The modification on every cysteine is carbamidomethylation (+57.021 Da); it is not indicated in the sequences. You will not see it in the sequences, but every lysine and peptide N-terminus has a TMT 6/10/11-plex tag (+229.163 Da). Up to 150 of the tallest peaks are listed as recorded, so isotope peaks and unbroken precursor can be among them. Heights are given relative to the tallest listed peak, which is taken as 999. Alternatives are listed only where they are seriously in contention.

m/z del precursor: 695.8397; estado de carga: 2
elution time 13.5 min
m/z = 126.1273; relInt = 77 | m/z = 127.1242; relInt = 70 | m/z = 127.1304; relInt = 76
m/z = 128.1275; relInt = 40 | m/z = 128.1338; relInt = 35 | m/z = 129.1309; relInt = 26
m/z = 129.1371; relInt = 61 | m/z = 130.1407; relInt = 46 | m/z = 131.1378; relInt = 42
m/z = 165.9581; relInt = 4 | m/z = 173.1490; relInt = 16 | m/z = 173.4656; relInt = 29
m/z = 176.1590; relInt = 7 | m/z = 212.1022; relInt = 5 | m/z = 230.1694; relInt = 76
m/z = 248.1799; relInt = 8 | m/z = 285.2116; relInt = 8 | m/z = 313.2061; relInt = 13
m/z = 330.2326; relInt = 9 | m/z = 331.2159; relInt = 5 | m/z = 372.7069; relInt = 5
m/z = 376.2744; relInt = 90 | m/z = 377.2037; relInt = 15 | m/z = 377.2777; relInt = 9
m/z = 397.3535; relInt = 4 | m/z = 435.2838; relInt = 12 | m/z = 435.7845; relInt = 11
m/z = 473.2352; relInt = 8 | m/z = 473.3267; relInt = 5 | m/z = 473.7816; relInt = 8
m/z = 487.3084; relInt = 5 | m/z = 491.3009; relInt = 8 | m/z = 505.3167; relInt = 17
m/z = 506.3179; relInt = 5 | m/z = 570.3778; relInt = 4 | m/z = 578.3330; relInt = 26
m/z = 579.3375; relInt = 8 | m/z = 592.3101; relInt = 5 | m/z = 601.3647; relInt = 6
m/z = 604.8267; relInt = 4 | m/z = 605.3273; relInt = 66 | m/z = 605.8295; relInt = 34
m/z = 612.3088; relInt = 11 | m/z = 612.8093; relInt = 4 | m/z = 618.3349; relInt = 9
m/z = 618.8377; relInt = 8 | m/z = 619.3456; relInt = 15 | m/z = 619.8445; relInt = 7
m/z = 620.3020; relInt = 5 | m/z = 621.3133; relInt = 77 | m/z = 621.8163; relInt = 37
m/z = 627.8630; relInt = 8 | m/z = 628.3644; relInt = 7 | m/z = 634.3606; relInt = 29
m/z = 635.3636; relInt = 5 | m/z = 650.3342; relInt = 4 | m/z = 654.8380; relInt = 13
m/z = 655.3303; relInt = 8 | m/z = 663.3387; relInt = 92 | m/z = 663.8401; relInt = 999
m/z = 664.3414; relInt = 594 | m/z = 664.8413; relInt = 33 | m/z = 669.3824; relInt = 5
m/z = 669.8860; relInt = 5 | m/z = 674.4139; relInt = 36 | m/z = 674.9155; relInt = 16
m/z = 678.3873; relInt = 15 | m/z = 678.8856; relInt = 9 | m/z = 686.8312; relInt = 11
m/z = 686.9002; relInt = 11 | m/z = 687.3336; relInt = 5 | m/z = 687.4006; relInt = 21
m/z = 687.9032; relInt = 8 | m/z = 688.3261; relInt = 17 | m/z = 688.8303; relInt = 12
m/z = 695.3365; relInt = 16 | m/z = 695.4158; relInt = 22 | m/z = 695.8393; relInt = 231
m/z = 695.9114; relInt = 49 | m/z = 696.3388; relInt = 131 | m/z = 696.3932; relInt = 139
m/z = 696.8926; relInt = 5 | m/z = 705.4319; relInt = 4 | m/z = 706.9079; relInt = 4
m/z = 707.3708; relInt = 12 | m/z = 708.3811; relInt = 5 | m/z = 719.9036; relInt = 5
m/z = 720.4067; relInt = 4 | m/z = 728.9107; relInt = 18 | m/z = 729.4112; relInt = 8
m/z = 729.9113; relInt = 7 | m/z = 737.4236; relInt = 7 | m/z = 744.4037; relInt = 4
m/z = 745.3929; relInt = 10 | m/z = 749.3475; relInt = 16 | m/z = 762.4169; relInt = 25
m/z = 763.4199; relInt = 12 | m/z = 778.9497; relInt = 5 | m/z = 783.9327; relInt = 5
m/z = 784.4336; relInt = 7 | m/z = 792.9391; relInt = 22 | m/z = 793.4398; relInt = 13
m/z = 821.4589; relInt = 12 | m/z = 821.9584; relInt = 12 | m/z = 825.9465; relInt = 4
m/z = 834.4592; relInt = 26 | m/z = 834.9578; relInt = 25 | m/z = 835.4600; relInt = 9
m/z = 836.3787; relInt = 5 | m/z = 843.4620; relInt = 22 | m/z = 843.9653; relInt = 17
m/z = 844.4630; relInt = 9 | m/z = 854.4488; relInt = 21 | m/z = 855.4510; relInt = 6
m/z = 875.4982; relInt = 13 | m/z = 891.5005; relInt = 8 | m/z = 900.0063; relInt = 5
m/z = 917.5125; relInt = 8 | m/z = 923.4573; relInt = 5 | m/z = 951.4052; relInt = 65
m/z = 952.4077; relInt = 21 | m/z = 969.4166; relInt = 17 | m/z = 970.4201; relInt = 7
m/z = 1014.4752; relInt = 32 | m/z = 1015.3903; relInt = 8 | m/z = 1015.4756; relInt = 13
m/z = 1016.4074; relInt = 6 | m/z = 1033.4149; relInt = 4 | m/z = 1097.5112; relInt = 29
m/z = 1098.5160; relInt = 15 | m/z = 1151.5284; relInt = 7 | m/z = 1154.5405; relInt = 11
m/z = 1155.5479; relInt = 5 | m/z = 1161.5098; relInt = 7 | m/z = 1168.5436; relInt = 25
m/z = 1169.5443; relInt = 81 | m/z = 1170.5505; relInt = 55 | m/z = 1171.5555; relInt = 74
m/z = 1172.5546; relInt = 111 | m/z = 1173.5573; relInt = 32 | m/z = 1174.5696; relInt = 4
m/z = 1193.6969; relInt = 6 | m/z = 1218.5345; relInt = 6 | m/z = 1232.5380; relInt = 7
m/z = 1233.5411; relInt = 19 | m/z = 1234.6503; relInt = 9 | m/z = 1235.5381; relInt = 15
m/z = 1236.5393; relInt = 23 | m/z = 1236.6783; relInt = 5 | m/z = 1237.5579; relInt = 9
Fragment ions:
663.8401 → precursor-CH4SO++
664.3414 → precursor-CH4SO++ iso1
695.8393 → precursor++
696.3388 → precursor++ iso1
376.2744 → y1+
126.1273 → reporter ion
127.1304 → reporter ion
230.1694 → cleaved tag
127.1242 → reporter ion
951.4052 → b6-CH4SO+
129.1371 → reporter ion
130.1407 → reporter ion
131.1378 → reporter ion
128.1275 → reporter ion
128.1338 → reporter ion
664.8413 → precursor-CH4SO++ iso2
1014.4752 → y6+
578.3330 → y3+
129.1309 → reporter ion
952.4077 → b6-CH4SO+ iso1
854.4488 → y5+
749.3475 → b4-CH4SO+
377.2037 → b1+
1015.4756 → y6+ iso1
707.3708 → y4+
686.8312 → precursor-H2O++
377.2777 → y1+ iso1
491.3009 → y2+
473.2352 → b2-CH4SO+
1015.3903 → b6+
579.3375 → y3+ iso1
855.4510 → y5+ iso1
620.3020 → b3-CH4SO+
687.3336 → precursor-H2O++ iso1
836.3787 → b5-CH4SO+
Hits:
1. M(ox)CFESDK, 0.90
Elemental formula: C53[13C]8H97N11[15N]2O19S2
Precursor error: -1.8 ppm
Share of listed intensity explained: 60%
Protein match: L-type lectin-like domain-containing protein (CTHT_0024750, G0S5M0)
Position in protein: 199-205
Organism: Chaetomium thermophilum
Order not shown by the fragments: none

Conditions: In terms of species, the sample is from Thermochaetoides thermophila. The sample: strain: CGMCC 3.17990; material: mycelium; medium: CCM medium; time: 3 days growth; temperature: 30, 50 and 55 °C mixed in one TMT set; fraction: 8. Digestion: trypsin. Fragmentation by HCD; spectra measured on Q Exactive Plus.